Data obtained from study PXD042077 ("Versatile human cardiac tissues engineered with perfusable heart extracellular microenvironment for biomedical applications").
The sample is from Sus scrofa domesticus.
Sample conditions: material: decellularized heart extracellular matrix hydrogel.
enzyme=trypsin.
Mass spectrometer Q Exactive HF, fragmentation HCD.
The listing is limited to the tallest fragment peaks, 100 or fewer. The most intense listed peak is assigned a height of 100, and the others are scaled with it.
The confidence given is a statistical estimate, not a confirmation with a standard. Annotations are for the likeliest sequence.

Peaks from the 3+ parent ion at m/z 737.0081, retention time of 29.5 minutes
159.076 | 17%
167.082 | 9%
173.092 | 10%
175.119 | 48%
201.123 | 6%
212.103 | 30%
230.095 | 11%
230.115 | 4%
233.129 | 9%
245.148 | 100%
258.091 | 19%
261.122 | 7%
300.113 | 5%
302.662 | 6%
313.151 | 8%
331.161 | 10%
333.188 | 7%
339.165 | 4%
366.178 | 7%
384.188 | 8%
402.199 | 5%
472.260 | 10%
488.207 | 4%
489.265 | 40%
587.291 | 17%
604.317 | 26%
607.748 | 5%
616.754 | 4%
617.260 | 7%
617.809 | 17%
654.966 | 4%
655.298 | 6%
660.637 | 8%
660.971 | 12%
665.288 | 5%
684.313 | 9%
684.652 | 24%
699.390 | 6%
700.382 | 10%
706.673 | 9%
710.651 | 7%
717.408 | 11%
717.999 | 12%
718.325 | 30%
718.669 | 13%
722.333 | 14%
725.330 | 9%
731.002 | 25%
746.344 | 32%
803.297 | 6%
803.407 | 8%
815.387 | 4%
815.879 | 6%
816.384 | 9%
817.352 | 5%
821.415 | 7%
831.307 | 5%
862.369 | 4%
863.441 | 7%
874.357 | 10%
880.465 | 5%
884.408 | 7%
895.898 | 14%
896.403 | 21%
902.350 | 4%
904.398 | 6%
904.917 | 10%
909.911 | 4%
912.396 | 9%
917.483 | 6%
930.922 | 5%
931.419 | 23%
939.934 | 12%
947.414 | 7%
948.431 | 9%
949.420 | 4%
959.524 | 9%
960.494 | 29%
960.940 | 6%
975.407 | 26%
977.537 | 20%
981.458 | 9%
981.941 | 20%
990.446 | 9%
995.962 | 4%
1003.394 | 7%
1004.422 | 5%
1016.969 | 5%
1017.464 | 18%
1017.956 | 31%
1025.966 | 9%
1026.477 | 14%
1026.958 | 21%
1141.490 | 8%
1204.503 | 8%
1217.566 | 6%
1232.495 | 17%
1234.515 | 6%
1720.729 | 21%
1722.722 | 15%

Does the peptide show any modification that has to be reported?
Yes, namely carbamidomethylation on C6, carbamidomethylation on C9 and carbamidomethylation on C11.

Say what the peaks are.
175.119,y1
245.148,y4++
604.317,y5
302.662,y5++
717.408,y6
880.465,y7
489.265,y8++
617.809,y10++
746.344,y12++
904.398,y14++
939.934,y15++
990.446,y16++
660.637,y16+++
1025.966,y17++
684.313,y17+++
717.999,y18+++
159.076,b2
230.115,b3
331.161,b4
402.199,b5
718.325,b7
815.387,b8
975.407,b9
488.207,b9++
1232.495,b11
616.754,b11++
665.288,b12++
1720.729,b15
1017.956,b18++
472.260,y4-NH3
587.291,y5-NH3
699.390,y6-H2O
700.382,y6-NH3
863.441,y7-NH3
959.524,y8-H2O
960.494,y8-NH3
1217.566,y10-NH3
815.879,y13-NH3++
895.898,y14-NH3++
930.922,y15-H2O++
931.419,y15-NH3++
981.458,y16-H2O++
981.941,y16-NH3++
1016.969,y17-H2O++
1017.464,y17-NH3++
212.103,b3-H2O
313.151,b4-H2O
384.188,b5-H2O
607.748,b11-H2O++
947.414,a9
1204.503,a11
731.002,precursor-H2O+++
173.092,int. TA
230.095,int. PC[Carbamidomethyl]-CO
233.129,int. PY-CO
258.091,int. PC[Carbamidomethyl]
261.122,int. PY
660.971,y16+++ isotope
816.384,y13-NH3++ isotope
896.403,y14-NH3++ isotope

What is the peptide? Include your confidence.
1. GTATAC[Carbamidomethyl]RPC[Carbamidomethyl]PC[Carbamidomethyl]PYIDASRR, 99%